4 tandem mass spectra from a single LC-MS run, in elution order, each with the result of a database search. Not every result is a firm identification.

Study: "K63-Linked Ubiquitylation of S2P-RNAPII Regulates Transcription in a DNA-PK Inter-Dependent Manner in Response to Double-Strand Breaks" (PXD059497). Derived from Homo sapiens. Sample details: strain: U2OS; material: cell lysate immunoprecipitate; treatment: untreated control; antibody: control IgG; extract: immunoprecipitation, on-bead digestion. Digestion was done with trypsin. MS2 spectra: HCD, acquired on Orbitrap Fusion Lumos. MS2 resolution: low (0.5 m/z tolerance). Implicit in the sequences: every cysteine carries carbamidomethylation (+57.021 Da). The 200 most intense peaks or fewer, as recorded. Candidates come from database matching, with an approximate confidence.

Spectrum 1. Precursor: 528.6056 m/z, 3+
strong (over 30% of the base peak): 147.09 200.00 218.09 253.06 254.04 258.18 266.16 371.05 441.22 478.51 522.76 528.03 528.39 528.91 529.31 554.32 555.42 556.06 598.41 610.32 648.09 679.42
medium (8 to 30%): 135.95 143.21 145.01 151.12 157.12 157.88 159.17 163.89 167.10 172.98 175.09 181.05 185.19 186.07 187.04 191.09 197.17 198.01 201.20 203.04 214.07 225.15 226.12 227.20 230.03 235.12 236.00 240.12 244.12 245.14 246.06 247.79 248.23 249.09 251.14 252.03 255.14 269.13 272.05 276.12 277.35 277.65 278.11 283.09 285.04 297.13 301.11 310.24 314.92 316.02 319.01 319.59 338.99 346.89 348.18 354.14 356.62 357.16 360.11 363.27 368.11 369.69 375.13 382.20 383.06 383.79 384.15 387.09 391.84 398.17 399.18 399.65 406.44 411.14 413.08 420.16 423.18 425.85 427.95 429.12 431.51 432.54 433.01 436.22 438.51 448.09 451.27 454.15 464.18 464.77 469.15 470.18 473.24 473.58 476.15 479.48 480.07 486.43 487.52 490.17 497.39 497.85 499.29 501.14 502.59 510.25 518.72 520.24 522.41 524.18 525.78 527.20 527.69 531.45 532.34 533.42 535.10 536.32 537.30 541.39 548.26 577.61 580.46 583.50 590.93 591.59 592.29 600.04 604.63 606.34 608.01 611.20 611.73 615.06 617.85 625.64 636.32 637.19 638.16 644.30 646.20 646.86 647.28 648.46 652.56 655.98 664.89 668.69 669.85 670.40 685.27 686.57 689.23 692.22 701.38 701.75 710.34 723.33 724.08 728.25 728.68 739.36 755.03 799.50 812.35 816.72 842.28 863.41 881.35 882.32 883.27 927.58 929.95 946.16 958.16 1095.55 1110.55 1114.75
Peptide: HDSEGKTAFHLAAAK isolated at M+1 95%
Peak annotations:
147.09  y1
218.09  y2
360.11  y4
473.24  y5
610.32  y6
1114.75  y11
723.33  y14++
253.06  b2
469.15  b4
1110.55  b10
556.06  b10++
648.09  b12++
592.29  y6-H2O
522.41  precursor-H2O+++

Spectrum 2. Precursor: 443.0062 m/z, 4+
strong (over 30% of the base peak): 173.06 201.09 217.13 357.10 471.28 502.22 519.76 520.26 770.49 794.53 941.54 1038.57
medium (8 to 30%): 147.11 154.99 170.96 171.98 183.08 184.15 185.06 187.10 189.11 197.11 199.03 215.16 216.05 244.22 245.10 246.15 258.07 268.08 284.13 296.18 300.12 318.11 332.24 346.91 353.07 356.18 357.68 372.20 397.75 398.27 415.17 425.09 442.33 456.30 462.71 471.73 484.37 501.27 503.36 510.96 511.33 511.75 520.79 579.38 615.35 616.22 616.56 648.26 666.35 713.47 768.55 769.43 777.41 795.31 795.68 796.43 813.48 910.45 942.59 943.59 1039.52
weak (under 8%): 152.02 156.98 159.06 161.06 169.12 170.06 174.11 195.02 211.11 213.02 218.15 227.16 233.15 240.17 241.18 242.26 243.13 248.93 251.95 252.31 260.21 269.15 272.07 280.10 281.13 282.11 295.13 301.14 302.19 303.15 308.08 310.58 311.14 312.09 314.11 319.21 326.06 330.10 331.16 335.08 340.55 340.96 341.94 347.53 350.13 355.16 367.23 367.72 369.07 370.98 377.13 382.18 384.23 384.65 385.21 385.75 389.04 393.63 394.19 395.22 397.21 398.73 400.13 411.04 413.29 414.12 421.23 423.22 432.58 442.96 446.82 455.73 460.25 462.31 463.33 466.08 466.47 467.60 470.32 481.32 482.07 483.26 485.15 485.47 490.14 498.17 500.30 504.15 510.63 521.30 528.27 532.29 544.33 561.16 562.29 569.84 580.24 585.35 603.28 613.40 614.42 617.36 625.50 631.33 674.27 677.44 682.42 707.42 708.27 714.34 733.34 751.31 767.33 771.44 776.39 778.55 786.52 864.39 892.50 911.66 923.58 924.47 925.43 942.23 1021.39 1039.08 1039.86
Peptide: ITVTSEVPFSKRYLK isolated at M+1 99%
Peak annotations:
147.11  y1
260.21  y2
423.22  y3
579.38  y4
707.42  y5
794.53  y6
397.75  y6++
941.54  y7
471.28  y7++
1038.57  y8
519.76  y8++
215.16  b2
415.17  b4
502.22  b5
631.33  b6
197.11  b2-H2O
296.18  b3-H2O
187.10  a2
777.41  y13++ or y6-NH3
580.24  y4 isotope

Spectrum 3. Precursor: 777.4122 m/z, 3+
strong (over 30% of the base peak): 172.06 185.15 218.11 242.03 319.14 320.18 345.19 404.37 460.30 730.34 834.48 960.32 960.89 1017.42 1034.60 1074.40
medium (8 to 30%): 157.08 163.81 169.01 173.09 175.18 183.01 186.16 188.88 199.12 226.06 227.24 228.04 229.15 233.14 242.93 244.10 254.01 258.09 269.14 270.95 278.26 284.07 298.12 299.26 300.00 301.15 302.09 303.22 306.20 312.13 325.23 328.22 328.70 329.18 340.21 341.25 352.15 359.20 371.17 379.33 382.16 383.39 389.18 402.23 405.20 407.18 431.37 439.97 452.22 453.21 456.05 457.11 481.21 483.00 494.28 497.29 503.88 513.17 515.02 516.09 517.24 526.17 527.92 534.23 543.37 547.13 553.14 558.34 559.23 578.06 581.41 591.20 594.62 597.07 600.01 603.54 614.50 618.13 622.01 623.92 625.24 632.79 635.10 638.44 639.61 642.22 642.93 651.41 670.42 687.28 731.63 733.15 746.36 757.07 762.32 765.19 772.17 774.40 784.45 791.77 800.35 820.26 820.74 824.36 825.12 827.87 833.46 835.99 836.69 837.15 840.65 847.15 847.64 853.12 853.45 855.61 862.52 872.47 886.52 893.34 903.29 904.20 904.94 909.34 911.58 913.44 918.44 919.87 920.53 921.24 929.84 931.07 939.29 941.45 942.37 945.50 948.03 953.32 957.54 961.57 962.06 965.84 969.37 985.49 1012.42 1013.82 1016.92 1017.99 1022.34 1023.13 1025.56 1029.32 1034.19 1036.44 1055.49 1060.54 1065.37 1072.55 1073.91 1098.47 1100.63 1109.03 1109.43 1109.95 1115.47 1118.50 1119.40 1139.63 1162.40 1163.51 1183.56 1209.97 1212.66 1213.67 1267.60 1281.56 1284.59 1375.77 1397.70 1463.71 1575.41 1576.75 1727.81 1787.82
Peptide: IALLNIYRNPQNSSQSADGLR 99%
Peak annotations:
175.18  y1
345.19  y3
460.30  y4
746.36  y7
833.46  y8
920.53  y9
1034.60  y10
847.15  y15++
960.89  y17++
1017.42  y18++
185.15  b2
298.12  b3
638.44  b6
957.54  b8
1022.34  b19++

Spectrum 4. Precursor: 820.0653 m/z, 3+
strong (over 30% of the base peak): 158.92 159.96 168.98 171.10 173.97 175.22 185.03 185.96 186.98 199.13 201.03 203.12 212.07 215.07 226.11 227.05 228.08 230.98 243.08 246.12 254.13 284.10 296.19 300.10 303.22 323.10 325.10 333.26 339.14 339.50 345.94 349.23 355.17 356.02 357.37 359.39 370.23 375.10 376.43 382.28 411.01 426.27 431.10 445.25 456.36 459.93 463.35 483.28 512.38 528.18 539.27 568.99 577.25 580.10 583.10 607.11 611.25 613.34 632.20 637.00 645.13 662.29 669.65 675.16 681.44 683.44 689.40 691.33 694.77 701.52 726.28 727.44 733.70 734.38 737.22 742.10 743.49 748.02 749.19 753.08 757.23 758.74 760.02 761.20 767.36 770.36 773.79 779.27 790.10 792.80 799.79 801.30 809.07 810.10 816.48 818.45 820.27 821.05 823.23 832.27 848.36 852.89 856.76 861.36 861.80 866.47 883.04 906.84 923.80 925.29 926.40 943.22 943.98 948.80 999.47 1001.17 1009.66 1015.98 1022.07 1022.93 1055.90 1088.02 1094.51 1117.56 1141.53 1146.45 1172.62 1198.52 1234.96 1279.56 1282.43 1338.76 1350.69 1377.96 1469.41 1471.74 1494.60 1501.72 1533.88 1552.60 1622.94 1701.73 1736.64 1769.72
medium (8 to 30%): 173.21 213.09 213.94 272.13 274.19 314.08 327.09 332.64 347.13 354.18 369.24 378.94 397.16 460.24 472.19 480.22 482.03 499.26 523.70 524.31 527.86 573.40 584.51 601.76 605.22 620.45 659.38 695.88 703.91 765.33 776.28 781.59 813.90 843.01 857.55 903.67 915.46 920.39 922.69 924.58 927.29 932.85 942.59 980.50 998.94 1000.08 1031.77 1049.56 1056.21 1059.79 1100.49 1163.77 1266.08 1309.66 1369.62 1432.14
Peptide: no peptide assigned